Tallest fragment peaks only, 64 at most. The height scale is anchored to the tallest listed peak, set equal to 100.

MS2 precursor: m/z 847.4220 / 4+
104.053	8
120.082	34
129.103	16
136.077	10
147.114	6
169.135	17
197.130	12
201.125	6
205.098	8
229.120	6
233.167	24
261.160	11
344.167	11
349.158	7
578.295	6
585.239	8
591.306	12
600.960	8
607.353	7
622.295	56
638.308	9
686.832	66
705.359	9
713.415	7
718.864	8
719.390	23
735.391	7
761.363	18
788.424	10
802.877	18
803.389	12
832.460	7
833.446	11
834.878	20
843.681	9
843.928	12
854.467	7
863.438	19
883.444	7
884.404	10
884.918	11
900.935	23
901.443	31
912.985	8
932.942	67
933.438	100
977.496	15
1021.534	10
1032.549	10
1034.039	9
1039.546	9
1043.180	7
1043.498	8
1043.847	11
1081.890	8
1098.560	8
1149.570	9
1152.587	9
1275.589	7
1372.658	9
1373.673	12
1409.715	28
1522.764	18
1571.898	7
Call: FLDEIGVHQIEAGIPVM[Oxidation]GGDEMEAIKEIC[Propionamide]R
Reliability: more likely than not
Other contenders: FLDEIGVHQIEAGIPVMGGDEM[Oxidation]EAIKEIC[Propionamide]R [less likely]
The peaks do not settle the modification site.
Source protein: Homocitrate synthase NifV (SAMN02745219_02409, A0A1M6IT90)
Neutral mass: 3385.659 Da
Peak identities (best match): 719.390 [y5], 832.460 [y6], 1032.549 [y8], 761.363 [y13++], 834.878 [y14++], 884.404 [y15++], 932.942 [y16++], 622.295 [y16+++], 261.160 [b2], 1152.587 [b10], 1409.715 [b13], 705.359 [b13++], 1522.764 [b14], 1275.589 [y10-NH3], 638.308 [y10-NH3++], 802.877 [y14-CH4SO++], 900.935 [y16-CH4SO++], 233.167 [a2], 344.167 [int PVM[Oxidation]], 104.053 [imm M], 120.082 [imm F], 901.443 [y16-CH4SO++ isotope], 933.438 [y16++ isotope]

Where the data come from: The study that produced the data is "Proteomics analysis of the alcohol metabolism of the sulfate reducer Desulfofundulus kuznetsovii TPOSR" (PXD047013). Species sampled: Desulfofundulus sp. TPOSR. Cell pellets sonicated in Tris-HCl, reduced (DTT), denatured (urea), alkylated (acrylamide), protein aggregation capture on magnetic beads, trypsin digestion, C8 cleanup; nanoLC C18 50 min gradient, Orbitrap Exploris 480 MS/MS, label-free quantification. Experimental condition: strain: TPOSR (DSM 110707); genome: GCF_011393055.1; material: cells; treatment: lactate (20 mM) as electron donor; time: mid-exponential phase. Proteins were proteolysed with trypsin. Instrument: Orbitrap Exploris 480, HCD.